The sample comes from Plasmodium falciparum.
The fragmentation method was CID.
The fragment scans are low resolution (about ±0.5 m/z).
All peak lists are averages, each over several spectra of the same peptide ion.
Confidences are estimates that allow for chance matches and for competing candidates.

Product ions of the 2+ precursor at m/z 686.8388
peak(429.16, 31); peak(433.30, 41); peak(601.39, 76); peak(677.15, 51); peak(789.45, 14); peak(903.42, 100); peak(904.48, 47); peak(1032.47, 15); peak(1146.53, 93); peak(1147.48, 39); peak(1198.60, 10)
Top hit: LIDQGGENLEER
How sure: 90%
Could also be: none found
Chemical formula: C56H93N17O23
Theoretical neutral mass: 1371.6630 Da
Share of listed intensity explained: 66%
Cleavages seen: 5 of 11
Peak labels:
433.30 → y3
789.45 → y6
903.42 → y8
1146.53 → y10
1198.60 → b11
904.48 → y8 isotope
1147.48 → y10 isotope